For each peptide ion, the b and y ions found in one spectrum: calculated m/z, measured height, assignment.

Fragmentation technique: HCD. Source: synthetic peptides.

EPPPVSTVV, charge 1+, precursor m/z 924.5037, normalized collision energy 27
227.103 28 b2
324.155 50 b3
421.208 6 b4
520.277 71 b5
601.356 38 y6
607.309 61 b6
698.408 999 y7
708.356 72 b7
795.461 132 y8
807.425 194 b8

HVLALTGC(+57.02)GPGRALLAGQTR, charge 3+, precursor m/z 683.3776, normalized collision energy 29
175.119 17 y1
237.135 351 b2
350.219 44 b3
421.256 54 b4
461.247 17 y4
534.340 28 b5
645.840 29 b13(2+)
707.373 69 y14(2+)
757.896 151 y15(2+)
814.438 126 y16(2+)
822.954 23 b17(2+)
849.957 257 y17(2+)
906.499 999 y18(2+)
956.033 205 y19(2+)

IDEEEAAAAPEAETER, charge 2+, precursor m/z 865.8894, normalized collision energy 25
175.119 56 y1
229.118 84 b2
358.161 60 b3
405.209 40 y3
487.203 93 b4
605.289 70 y5
687.283 118 b6
758.320 126 b7
829.357 167 b8
831.384 999 y7
900.395 179 b9
902.421 601 y8
973.458 652 y9
1044.496 421 y10
1115.533 294 y11
1244.575 92 y12

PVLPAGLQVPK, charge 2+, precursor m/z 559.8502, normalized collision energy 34
147.113 748 y1
197.128 999 b2
244.166 291 y2
310.213 173 b3
343.234 124 y3
405.248 172 y8(2+)
407.265 90 b4
641.398 105 y6
809.488 662 y8
922.572 143 y9

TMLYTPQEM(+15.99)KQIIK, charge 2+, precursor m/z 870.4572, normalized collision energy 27
147.113 59 y1
233.095 426 b2
260.197 108 y2
346.180 470 b3
373.281 35 y3
509.243 178 b4
565.816 307 y9(2+)
610.291 134 b5
616.339 274 y10(2+)
629.434 35 y5
697.871 246 y11(2+)
740.862 40 b12(2+)
754.413 447 y12(2+)
797.404 44 b13(2+)
819.933 37 y13(2+)
905.512 35 y7
1130.624 999 y9
1231.672 289 y10
1394.735 173 y11
1507.819 35 y12